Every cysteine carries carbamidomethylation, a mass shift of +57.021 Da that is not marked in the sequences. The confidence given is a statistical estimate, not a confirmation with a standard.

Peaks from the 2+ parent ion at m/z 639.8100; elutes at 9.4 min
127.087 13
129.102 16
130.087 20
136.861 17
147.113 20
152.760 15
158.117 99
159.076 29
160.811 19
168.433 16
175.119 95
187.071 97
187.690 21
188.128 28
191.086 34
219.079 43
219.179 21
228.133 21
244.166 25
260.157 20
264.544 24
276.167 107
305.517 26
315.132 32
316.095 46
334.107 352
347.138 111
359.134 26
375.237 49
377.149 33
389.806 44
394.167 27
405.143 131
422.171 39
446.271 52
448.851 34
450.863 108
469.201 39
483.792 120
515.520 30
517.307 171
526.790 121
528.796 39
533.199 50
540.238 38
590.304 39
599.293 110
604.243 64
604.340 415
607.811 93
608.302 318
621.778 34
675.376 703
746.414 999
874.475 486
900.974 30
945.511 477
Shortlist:
1) GEM[+15.9949]AQAASAAVTR (confidence 99%)
Modifications: oxidation on M3
Chemical formula: C50H87N17O20S
Calculated monoisotopic mass: 1277.6034 Da
Precursor mass error: +1.6 ppm
Share of listed intensity explained: 75%
Source protein: Valine--tRNA ligase (VARS1, P26640)
Residues: 683-695
Species: Homo sapiens
Ion assignments: 175.119 is y_1; 276.167 is y_2; 375.237 is y_3; 446.271 is y_4; 517.307 is y_5; 604.340 is y_6; 675.376 is y_7; 746.414 is y_8; 874.475 is y_9; 945.511 is y_10; 187.071 is b_2; 334.107 is b_3; 405.143 is b_4; 533.199 is b_5; 604.243 is b_6; 316.095 is b_3-H2O; 469.201 is b_5-CH4SO; 540.238 is b_6-CH4SO; 159.076 is a_2; 377.149 is a_4; 607.811 is precursor-CH4SO^2; 191.086 is internal M[+15.9949]A-CO; 219.079 is internal M[+15.9949]A; 347.138 is internal M[+15.9949]AQ

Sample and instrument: The origin of the sample is Homo sapiens. Sample details: run type: fraction series; strain: HEK293; material: cells; fraction: 14. Fragmentation: HCD.